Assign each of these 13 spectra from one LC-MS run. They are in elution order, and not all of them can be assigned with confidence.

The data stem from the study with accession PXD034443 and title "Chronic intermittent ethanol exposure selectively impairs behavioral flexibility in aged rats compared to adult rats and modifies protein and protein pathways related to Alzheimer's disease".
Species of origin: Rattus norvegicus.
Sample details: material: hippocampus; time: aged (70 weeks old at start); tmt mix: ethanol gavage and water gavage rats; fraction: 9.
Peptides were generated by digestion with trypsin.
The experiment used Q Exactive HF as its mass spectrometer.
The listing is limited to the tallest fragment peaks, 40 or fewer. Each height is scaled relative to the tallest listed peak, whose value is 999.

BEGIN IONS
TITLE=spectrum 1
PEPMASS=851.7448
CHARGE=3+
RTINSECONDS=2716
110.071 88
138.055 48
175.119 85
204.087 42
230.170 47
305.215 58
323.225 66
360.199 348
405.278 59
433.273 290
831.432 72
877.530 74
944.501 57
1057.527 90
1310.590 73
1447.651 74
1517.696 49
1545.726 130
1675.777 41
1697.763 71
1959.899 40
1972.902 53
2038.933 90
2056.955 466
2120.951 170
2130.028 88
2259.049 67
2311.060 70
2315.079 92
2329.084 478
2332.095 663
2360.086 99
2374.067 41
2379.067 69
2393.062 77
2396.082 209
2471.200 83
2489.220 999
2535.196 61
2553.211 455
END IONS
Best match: (+304.21)-QPPTSEPM(+15.99)ASQPEGSLVDGQR with a sodium ion in place of a proton (+21.982 Da) (unlocalised) - 30%
Assignments: y1 (175.119), y3 (360.199), y8 (831.432), y10 (1057.527), y20 (2120.951), b1 (433.273), y19-CH4SO (1959.899), y20-CH4SO (2056.955), b18-CH4SO (2130.028), a1 (405.278), p (2553.211), cleaved tag (305.215)

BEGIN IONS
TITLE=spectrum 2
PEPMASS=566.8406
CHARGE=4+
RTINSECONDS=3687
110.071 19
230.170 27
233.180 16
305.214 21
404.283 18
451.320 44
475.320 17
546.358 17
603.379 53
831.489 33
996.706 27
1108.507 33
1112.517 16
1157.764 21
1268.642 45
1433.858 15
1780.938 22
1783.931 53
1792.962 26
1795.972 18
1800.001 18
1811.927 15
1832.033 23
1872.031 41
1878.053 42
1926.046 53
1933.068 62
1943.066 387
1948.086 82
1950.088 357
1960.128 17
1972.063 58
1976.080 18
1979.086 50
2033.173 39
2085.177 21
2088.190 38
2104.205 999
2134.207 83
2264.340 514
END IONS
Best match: (+304.21)-GLAGVENVSDLK(+304.21)K(+304.21) with a sodium ion in place of a proton (+21.982 Da); the site is not settled - 40%
Assignments: y1 (451.320), y3 (996.706), y9²⁺ (831.489), b2 (475.320), b3 (546.358), b4 (603.379), b10 (1268.642), p (2264.340), cleaved tag (305.214)

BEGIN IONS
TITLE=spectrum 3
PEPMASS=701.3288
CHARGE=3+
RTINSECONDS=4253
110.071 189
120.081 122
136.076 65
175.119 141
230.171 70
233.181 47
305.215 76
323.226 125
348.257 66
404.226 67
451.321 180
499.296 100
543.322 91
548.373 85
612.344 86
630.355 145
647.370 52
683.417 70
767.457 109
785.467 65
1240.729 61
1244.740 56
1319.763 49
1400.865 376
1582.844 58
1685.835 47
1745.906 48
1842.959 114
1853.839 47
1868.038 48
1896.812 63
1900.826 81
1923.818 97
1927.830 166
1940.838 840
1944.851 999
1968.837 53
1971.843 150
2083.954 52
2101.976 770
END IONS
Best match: not identified

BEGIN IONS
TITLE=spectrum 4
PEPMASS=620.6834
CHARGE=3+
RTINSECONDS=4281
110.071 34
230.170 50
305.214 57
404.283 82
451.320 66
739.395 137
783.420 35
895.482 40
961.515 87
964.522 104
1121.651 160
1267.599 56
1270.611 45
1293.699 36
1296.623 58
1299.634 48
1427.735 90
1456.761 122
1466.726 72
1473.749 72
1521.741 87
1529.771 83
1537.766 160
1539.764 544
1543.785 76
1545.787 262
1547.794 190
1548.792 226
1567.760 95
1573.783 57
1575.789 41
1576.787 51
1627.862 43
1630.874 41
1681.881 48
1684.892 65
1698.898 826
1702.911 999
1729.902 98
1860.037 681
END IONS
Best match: none found

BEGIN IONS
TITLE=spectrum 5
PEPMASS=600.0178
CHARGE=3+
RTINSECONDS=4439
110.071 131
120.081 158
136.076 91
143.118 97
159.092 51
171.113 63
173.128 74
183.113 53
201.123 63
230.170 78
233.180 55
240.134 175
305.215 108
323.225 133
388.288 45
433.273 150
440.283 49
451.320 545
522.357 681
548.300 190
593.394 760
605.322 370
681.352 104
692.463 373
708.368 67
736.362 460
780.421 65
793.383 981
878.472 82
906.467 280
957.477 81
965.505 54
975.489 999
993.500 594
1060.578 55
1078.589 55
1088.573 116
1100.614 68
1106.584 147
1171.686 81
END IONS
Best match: (+304.21)-QN(+0.98)GMGLSIVAAK(+304.21) - 99%
Assignments: y1 (451.320), y2 (522.357), y3 (593.394), y4 (692.463), b1 (433.273), b2 (548.300), b3 (605.322), b4 (736.362), b5 (793.383), b6 (906.467), b7 (993.500), b8 (1106.584), b7-H2O (975.489), b8-H2O (1088.573), a4 (708.368), a6 (878.472), a7 (965.505), a8 (1078.589), internal GL-CO (143.118), internal GL (171.113), internal LS-CO (173.128), internal LS-H2O (183.113), internal LS (201.123), cleaved tag (305.215)

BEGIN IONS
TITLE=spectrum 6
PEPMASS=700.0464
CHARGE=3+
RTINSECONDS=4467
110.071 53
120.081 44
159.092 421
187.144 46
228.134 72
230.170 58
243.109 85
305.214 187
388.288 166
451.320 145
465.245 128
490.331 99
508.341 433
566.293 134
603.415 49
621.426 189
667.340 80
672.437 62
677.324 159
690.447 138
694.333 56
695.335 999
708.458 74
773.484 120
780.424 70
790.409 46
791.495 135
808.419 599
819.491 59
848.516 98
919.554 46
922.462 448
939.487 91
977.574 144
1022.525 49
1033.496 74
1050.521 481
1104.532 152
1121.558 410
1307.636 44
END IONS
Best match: (+304.21)-C(+57.02)TELNQAWTS(-18.01)LGK(+304.21) - 70%; else (+304.21)-C(+57.02)TELNQAWT(-18.01)SLGK(+304.21) - 20%
Assignments, taking the likeliest candidate: y1 (451.320), y2 (508.341), y3 (621.426), y4 (690.447), y5 (791.495), y6 (977.574), b1 (465.245), b2 (566.293), b3 (695.335), b4 (808.419), b5 (922.462), b6 (1050.521), b7 (1121.558), b8 (1307.636), y2-H2O (490.331), y3-H2O (603.415), y4-H2O (672.437), y5-H2O (773.484), b3-H2O (677.324), b4-H2O (790.409), b6-NH3 (1033.496), b7-NH3 (1104.532), a3 (667.340), a4 (780.424), a6 (1022.525), internal LN (228.134), internal NQ (243.109), imm(W) (159.092), cleaved tag (305.214)

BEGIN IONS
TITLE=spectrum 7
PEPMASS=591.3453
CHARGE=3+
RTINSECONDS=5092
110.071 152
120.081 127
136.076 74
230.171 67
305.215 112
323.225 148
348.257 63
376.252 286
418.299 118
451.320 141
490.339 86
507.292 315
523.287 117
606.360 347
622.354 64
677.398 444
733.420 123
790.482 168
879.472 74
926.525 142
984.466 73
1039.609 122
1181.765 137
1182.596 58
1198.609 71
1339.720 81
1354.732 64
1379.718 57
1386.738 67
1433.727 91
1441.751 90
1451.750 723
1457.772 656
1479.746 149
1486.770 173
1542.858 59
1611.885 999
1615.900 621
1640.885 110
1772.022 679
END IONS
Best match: (+304.21)-IWEIPEGGLK(+304.21) with a sodium ion in place of a proton (+21.982 Da) (unlocalised) - 40%
Assignments: y1 (451.320), y6 (926.525), y7 (1039.609), y9 (1354.732), b1 (418.299), b3 (733.420), p (1772.022), cleaved tag (305.215)

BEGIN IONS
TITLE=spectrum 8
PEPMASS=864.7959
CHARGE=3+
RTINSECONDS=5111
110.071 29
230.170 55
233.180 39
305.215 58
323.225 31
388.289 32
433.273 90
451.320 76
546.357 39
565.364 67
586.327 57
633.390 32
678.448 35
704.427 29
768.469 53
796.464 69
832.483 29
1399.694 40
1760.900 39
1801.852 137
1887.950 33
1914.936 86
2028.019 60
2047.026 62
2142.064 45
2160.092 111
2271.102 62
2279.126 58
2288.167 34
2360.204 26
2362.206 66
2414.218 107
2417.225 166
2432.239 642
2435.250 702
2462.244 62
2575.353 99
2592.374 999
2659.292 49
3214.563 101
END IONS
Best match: (+304.21)-QLSAQGQMTQLC(+57.02)ELINK(+304.21) + a sodium ion in place of a proton (+21.982 Da) (site open) - 90%
Assignments: y1 (451.320), y2 (565.364), y3 (678.448), y12 (1760.900), y15 (2047.026), y16 (2160.092), b1 (433.273), b2 (546.357), b3 (633.390), b4 (704.427), b5 (832.483), b13 (1801.852), b14 (1914.936), b15 (2028.019), b16 (2142.064), p (2592.374), cleaved tag (305.215)

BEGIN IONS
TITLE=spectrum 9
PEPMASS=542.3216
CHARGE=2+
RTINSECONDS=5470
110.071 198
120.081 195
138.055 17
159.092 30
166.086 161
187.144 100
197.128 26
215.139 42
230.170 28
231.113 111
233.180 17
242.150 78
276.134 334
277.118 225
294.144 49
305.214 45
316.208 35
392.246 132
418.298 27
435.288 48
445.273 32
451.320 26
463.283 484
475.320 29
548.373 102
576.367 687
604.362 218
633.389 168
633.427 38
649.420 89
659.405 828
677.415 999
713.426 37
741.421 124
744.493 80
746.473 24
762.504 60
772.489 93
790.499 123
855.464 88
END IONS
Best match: (+304.21)-SALTLQF - 90%; else (+304.21)-SALTIQF - 5%
Assignments, taking the likeliest candidate: y1 (166.086), y2 (294.144), b1 (392.246), b2 (463.283), b3 (576.367), b4 (677.415), b5 (790.499), y2-H2O (276.134), y2-NH3 (277.118), b2-H2O (445.273), b4-H2O (659.405), b5-H2O (772.489), a2 (435.288), a3 (548.373), a4 (649.420), a5 (762.504), internal LT-CO (187.144), internal LT-H2O (197.128), internal LT (215.139), internal LQ (242.150), imm(F) (120.081), cleaved tag (305.214)

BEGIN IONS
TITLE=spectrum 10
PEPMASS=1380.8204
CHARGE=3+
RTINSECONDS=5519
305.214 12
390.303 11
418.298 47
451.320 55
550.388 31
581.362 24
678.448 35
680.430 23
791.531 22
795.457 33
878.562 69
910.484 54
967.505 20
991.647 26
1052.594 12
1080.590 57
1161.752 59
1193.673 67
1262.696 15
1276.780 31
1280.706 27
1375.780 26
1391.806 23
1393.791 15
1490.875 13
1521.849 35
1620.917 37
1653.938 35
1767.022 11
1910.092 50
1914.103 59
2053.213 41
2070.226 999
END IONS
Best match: LSLTPQQAQILGLTLDLQQAK(+304.21)ALGITLTPEQTK(+304.21) - 60%; else (+304.21)-LSPGLYLGYLK(+304.21)LC(+57.02)SSVDQIK(+304.21)VLVTQK(+304.21) isolated at M+1 - 5%
Assignments, taking the likeliest candidate: y1 (451.320), y3 (680.430), y10 (1391.806), y30²⁺ (1914.103), b9 (967.505), b10 (1080.590), b11 (1193.673), cleaved tag (305.214)

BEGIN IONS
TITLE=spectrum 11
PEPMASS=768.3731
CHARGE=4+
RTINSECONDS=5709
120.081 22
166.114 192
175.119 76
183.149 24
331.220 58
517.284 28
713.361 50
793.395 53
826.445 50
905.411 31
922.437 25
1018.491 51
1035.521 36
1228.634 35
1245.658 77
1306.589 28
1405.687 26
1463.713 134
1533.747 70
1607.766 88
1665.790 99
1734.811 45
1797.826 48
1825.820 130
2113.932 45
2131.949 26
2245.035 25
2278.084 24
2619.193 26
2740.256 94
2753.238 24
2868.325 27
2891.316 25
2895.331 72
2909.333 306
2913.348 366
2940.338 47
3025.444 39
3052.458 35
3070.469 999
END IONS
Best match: (+304.21)-FC(+57.02)TLLGGTTADAMC(+57.02)PILEFEADRR, carrying a sodium ion in place of a proton (+21.982 Da) at an undetermined site - 90%
Assignments: y1 (175.119), y2 (331.220), y2²⁺ (166.114), y4 (517.284), y6 (793.395), y7 (922.437), y8 (1035.521), y10 (1245.658), y11 (1405.687), y13 (1607.766), y19 (2131.949), y20 (2245.035), y23 (2619.193), b3 (713.361), b4 (826.445), b11 (1463.713), b13 (1665.790), b14 (1825.820), b18 (2278.084), b22 (2740.256), y7-NH3 (905.411), y8-NH3 (1018.491), y10-NH3 (1228.634), y19-H2O (2113.932), a14 (1797.826), p (3070.469), imm(F) (120.081)

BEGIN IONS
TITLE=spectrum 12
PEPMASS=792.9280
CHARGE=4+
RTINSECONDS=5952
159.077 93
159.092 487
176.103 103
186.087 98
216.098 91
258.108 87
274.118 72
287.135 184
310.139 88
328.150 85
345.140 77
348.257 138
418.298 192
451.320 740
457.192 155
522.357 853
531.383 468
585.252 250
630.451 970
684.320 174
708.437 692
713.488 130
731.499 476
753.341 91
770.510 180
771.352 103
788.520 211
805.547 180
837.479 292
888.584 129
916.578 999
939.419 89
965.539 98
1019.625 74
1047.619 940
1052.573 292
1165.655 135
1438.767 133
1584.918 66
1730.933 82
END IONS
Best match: (+304.21)-LLVTGQMPTEEQVSWLSQEWAK(+304.21) - 99%
Assignments: y1 (451.320), y2 (522.357), y3 (708.437), y4 (837.479), y5 (965.539), y6 (1052.573), y7 (1165.655), y9 (1438.767), b1 (418.298), b2 (531.383), b3 (630.451), b4 (731.499), b5 (788.520), b6 (916.578), b7 (1047.619), b13 (1730.933), b4-H2O (713.488), b5-H2O (770.510), a6 (888.584), a7 (1019.625), internal TG (159.077), internal GQ (186.087), internal SQ (216.098), internal EQ (258.108), internal SW (274.118), internal TGQ (287.135), internal PTE-H2O (310.139), internal PTE (328.150), internal SQE (345.140), internal PTEE (457.192), internal PTEEQ (585.252), internal PTEEQV (684.320), imm(W) (159.092)

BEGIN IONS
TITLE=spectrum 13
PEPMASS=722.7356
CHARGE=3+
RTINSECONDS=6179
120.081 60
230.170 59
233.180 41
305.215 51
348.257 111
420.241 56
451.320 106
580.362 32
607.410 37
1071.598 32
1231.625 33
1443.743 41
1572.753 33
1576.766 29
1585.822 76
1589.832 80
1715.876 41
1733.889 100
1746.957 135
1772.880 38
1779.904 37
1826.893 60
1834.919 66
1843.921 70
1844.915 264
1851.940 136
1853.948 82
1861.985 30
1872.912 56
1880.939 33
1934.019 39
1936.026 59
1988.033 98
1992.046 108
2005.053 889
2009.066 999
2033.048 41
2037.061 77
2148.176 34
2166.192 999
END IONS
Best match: not identified